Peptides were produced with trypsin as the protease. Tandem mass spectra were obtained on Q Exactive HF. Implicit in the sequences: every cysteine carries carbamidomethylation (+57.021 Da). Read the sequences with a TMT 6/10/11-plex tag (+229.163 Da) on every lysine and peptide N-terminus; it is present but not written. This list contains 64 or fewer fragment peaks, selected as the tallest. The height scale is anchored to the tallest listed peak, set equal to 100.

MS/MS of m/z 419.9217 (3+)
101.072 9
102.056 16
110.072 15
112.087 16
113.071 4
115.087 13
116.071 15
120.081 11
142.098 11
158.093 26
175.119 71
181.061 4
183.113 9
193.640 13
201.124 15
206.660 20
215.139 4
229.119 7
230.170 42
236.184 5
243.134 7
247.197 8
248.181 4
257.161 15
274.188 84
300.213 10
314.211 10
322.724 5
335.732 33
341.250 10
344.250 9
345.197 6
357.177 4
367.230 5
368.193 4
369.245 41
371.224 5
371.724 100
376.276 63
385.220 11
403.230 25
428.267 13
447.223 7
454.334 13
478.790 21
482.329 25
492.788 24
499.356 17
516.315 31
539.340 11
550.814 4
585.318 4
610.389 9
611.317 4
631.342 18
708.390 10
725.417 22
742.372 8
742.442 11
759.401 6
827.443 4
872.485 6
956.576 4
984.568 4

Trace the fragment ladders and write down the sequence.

The neutral mass calculated from the precursor m/z 419.9217 and charge 3+ is 1256.743 Da.

y fragments, read from the C-terminus, starting with one water and one proton (19.018):
y1 175.119: +156.101 = R
y2 274.188: +99.069 = V
y3 403.230: +129.042 = E
y4 516.315: +113.085 = L/I
y5 631.342: +115.027 = D
y6 759.401: +128.059 = Q
y7 872.485: +113.084 = L/I
Spacing between the final y ion and MH+: 385.27 = R with the terminal +229.16

Here is the b series, read from the N-terminus and starting from a proton (1.007):
b2 499.356: +498.349 = a gap (could be L/I + R, after taking off the terminal +229.16, in either order)
b4 742.442: +243.086 = a gap (could be D + Q, or E + N, or G + W, in either order)
b6 984.568: +242.126 = a gap (could be E + L/I, in either order)
Step from the final b ion to the whole peptide (MH+ - H2O): 255.17 = a gap (could be R + V, in either order)

The assignment is RLQDLEVR, and calculation gives its mass as 1256.740 Da. The masses do not tell L from I, so that choice is not read from the ladders.

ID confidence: confident, 99%
Peak labels:
imm. Q: 101.072
imm. E: 102.056
imm. R-NH3: 112.087
y1-NH3: 158.093
y1: 175.119
b1(2+): 193.640
internal DL-CO: 201.124
internal LE-CO: 215.139
internal DL: 229.119
tag ion: 230.170
internal LE: 243.134
y2-NH3: 257.161
y2: 274.188
b3(2+): 314.211
internal LQD: 357.177
b4(2+): 371.724
y3-H2O: 385.220
y3: 403.230
b5(2+): 428.267
b2-NH3: 482.329
b6(2+): 492.788
b2: 499.356
y4: 516.315
b3-NH3: 610.389
y5: 631.342
b4-NH3: 725.417
y6-NH3: 742.372
b4: 742.442
y6: 759.401
y7: 872.485
a6: 956.576
b6: 984.568